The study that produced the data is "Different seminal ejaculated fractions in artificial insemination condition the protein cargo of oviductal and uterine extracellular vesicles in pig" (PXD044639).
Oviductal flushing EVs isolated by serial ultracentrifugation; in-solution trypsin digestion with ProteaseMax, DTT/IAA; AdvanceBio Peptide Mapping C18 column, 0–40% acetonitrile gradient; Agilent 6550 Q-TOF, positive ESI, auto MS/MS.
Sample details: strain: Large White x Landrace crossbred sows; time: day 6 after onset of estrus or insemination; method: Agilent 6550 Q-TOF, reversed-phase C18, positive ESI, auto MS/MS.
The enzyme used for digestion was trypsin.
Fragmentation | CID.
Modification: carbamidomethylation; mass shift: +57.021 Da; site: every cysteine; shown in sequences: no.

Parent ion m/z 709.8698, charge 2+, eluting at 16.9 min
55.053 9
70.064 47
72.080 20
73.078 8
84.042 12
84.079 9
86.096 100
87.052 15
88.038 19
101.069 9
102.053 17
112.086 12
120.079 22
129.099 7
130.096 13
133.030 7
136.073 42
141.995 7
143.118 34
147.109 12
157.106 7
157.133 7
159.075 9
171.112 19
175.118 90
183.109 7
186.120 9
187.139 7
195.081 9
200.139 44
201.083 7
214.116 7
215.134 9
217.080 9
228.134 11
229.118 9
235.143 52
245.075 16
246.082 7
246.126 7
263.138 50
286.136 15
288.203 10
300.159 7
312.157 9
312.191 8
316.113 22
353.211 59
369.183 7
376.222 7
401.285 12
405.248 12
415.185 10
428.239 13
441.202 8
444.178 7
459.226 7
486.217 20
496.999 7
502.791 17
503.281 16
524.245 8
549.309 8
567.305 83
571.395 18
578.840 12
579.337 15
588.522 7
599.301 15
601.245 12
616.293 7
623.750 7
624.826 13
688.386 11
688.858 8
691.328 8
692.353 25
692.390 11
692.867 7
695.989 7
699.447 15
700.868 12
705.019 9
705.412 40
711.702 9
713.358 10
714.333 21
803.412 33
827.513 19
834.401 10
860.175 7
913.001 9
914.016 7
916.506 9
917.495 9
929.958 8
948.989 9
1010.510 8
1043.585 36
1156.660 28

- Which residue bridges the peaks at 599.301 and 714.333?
  The spacing of 115.032 matches aspartate (D), whose residue mass is 115.027.

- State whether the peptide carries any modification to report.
  No, none to report.

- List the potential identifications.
  GLDEAIDFINRR (confidence 99%)

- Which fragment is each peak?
    175.118 y1 +R
  705.412 y5
  567.305 y9²⁺
  171.112 b2 +GL
  286.136 b3 +D
  415.185 b4 +E
  486.217 b5 +A
  599.301 b6 +I
  714.333 b7 +D
  157.106 y1-H2O
  428.239 y3-NH3
  688.386 y5-NH3
  803.412 y6-NH3
  916.506 y7-NH3
  143.118 a2
  700.868 parent-H2O²⁺
  316.113 internal DEA
  86.096 Imm-L/I
  88.038 Imm-D
  102.053 Imm-E
  112.086 Imm-R-NH3
  120.079 Imm-F

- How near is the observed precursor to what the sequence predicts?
  The calculated value is m/z 709.8730, and the resulting error is -4.5 ppm.